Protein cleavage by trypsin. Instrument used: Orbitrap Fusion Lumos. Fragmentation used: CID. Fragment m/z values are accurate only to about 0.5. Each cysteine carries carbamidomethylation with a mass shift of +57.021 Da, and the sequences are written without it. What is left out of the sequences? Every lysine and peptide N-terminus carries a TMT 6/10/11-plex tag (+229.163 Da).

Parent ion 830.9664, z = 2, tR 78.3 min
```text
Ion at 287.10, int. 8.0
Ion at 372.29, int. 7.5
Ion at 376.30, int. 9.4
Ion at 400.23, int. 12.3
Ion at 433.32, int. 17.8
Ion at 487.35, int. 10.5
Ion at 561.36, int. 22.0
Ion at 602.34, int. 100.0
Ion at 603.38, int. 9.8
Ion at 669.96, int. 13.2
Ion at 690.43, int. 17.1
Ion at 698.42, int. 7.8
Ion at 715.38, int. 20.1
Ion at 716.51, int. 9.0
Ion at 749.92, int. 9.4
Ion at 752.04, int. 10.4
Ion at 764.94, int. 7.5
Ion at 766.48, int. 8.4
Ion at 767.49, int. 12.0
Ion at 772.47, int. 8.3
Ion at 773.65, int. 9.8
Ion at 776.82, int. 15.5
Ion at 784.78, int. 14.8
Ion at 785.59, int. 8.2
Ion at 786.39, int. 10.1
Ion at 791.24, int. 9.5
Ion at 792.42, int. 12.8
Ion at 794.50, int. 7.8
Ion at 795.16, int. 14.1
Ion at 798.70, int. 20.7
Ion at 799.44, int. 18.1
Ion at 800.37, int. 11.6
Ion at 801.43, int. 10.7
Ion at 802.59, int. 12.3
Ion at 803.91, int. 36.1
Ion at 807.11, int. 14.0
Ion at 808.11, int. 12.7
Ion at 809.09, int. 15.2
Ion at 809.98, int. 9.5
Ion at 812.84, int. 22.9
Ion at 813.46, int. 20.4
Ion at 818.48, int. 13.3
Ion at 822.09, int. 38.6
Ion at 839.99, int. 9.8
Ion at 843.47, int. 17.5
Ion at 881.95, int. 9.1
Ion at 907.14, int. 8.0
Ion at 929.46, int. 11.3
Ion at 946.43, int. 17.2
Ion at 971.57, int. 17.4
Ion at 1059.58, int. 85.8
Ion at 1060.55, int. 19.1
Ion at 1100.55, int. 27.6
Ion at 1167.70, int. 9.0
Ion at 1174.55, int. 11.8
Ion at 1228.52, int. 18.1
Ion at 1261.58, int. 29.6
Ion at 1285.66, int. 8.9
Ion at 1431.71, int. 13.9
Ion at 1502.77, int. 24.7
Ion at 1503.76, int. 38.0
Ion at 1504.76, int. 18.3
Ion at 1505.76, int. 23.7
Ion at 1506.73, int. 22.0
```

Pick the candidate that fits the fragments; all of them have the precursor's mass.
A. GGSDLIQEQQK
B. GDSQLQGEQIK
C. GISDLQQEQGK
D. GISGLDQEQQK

Candidate C, GISDLQQEQGK. b and y ions that find a matching peak: 4 for A, 4 for B, 19 for C and 8 for D.

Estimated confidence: 99%
Explained peaks: 376.30: y1, 433.32: y2, 561.36: y3, 690.43: y4, 818.48: y5, 946.43: y6, 1059.58: y7, 1174.55: y8, 1261.58: y9, 287.10: b1, 400.23: b2, 487.35: b3, 602.34: b4, 715.38: b5, 843.47: b6, 971.57: b7, 1100.55: b8, 1228.52: b9, 1285.66: b10, 929.46: y6-NH3, 698.42: b5-NH3, 372.29: a2, 822.09: p-H2O++, 603.38: b4 isotope, 716.51: b5 isotope, 1060.55: y7 isotope